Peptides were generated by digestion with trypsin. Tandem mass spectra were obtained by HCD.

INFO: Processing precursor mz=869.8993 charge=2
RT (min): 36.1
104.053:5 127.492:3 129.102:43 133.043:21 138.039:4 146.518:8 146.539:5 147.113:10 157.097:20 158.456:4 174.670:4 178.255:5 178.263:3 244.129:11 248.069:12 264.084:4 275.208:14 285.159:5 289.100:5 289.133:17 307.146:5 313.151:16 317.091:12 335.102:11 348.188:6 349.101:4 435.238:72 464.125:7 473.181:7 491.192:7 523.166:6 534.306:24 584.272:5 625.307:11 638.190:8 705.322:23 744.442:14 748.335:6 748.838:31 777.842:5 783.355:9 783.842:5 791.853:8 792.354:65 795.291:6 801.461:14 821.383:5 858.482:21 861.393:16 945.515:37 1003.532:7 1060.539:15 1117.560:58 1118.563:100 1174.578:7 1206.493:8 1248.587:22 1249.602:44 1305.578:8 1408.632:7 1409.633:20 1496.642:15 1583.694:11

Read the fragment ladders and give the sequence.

A precursor at m/z 869.8993 with charge 2+ means a neutral mass of 1737.784 Da.

y series, C-terminal end first, starting from the mass of water plus a proton (19.018):
y1 147.113: +128.095 = K
y2 275.208: +128.095 = K
y3 435.238: +160.030 = C(+57.02)
y4 534.306: +99.068 = V
y6 744.442: +210.136 = possibly L/I + P
y7 801.461: +57.019 = G
y8 858.482: +57.021 = G
y9 945.515: +87.033 = S
y10 1060.539: +115.024 = D
y11 1117.560: +57.021 = G
y12 1248.587: +131.027 = M
y13 1408.632: +160.045 = C(+57.02)
From the final y ion to the full peptide (MH+): 330.16 = a stretch of undetermined residues

Beginning at a proton (1.007), read the b ions from the N-terminus:
b(n) 157.097: +156.090 = possibly R, or G + V
b(n) 244.129: +87.032 = S
b(n) 491.192: +247.063 = possibly C(+57.02) + S

The complement of y 1408.632 lies 87.04 from b 244.129: S

The steps fix {156.090}SSC(+57.02)MGDSGG{210.136}VC(+57.02)KK, where a mass stands for residues that they leave open.

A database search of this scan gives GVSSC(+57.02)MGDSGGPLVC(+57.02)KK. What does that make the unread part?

- GV: calculated 156.090, observed 156.090
- PL: calculated 210.137, observed 210.136
Total: 1737.785 Da calculated, 1737.784 Da from the precursor.

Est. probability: 0.99
Labelled peaks:
147.113,y1
275.208,y2
435.238,y3
534.306,y4
744.442,y6
801.461,y7
858.482,y8
945.515,y9
1060.539,y10
1117.560,y11
1248.587,y12
1408.632,y13
748.335,y14²⁺
791.853,y15²⁺
157.097,b2
244.129,b3
491.192,b5
313.151,b4-H2O
473.181,b5-H2O
129.102,a2
861.393,p-NH3²⁺
248.069,int. SC(+57.02)
289.133,int. C(+57.02)K
317.091,int. SSC(+57.02)-H2O
335.102,int. SSC(+57.02)
349.101,int. C(+57.02)MG
464.125,int. C(+57.02)MGD
104.053,imm(M)
133.043,imm(C(cam))